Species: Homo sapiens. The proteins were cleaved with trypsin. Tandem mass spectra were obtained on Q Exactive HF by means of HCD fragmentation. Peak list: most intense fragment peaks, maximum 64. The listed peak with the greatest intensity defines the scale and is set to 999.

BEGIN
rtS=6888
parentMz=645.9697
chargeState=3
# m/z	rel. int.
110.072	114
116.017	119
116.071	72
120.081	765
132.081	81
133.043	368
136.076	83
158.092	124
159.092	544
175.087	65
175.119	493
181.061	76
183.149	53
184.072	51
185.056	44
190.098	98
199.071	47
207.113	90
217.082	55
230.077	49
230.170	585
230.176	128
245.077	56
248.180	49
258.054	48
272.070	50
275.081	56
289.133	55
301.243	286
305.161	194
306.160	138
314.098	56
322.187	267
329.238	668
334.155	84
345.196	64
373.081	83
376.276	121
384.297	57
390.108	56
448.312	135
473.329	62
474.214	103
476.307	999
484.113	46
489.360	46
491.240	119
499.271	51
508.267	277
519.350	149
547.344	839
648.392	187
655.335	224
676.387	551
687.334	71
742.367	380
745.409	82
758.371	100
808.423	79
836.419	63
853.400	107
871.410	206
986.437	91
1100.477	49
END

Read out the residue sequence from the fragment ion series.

Precursor record: m/z 645.9697 | charge 3+ | neutral mass 1934.887 Da.

The y-ion series, read from the C-terminus, with a start of 19.018 (water plus a proton):
y1 175.119: +156.101 = R
y2 322.187: +147.068 = F
y3 508.267: +186.080 = W
y4 655.335: +147.068 = F
y5 742.367: +87.032 = S
y6 871.410: +129.043 = E
y7 986.437: +115.027 = D
y8 1100.477: +114.040 = N
What remains between the final y ion and the whole peptide (MH+)? 835.42 = a stretch that the mass alone does not identify

b-ion series, N-terminus onward, starting at 1.007 (a proton):
b1 329.238: +328.231 = V with the terminal +229.16
b2 476.307: +147.069 = F
b3 547.344: +71.037 = A
b4 676.387: +129.043 = E
b5 836.419: +160.032 = C(+57.02)

Match: [TMT6plex]-VFAEC[Carbamidomethyl]NDESFWFR, calculated mass 1934.882 Da.

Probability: 0.99
Fragment ions: y1 at 175.12 | y2 at 322.19 | y3 at 508.27 | y4 at 655.34 | y5 at 742.37 | y6 at 871.41 | y7 at 986.44 | y8 at 1100.48 | b1 at 329.24 | b2 at 476.31 | b3 at 547.34 | b4 at 676.39 | b5 at 836.42 | y1-NH3 at 158.09 | y2-NH3 at 305.16 | y3-NH3 at 491.24 | y6-H2O at 853.40 | a1 at 301.24 | a2 at 448.31 | a3 at 519.35 | a4 at 648.39 | a5 at 808.42 | ES-H2O internal at 199.07 | ES internal at 217.08 | ND internal at 230.08 | DE internal at 245.08 | C[Carbamidomethyl]N internal at 275.08 | FW-CO internal at 306.16 | FW internal at 334.16 | C[Carbamidomethyl]ND internal at 390.11 | imm F at 120.08 | imm C(cam) at 133.04 | imm W at 159.09 | intact tag at 230.17